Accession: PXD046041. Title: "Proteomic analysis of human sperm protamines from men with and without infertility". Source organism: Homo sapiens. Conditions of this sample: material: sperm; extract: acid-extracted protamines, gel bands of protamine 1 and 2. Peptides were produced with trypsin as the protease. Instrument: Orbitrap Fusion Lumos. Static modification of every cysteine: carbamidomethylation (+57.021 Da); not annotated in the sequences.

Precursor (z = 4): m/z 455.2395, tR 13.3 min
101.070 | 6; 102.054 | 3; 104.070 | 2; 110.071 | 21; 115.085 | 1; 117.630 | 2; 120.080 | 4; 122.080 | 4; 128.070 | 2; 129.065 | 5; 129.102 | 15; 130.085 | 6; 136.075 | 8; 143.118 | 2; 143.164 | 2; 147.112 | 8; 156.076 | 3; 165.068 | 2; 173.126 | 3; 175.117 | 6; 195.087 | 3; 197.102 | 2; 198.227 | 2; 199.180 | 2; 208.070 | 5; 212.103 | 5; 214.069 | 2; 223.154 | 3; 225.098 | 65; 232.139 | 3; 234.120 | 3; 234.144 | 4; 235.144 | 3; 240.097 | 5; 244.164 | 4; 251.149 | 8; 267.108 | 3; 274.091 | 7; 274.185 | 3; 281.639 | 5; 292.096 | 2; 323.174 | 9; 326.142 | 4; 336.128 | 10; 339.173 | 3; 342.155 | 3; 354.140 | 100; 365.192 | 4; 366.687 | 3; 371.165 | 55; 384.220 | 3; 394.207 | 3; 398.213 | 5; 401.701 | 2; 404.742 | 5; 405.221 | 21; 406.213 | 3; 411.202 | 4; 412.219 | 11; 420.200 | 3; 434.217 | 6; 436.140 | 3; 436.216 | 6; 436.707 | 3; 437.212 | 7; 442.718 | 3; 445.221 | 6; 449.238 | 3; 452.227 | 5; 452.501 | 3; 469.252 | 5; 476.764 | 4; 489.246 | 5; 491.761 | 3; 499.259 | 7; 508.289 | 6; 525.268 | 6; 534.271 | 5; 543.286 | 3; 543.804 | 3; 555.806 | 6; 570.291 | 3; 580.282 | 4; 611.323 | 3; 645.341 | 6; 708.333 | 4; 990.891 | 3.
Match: HLGGSQQLLH(+15.99)NKQEGR, probability 70% or none of these, probability 30%
Observed mass: 1816.929 Da
Assignments:
110.07  Imm-H
251.15  b2
499.26  y8++
434.22  b5-H2O
555.81  y9++
175.12  y1
101.07  Imm-Q
489.25  y4
452.23  b5
281.64  b6-H2O++
580.28  b6
708.33  b7
365.19  b4
232.14  y2
442.72  y7++
102.05  Imm-E
223.15  a2
611.32  y10-NH3++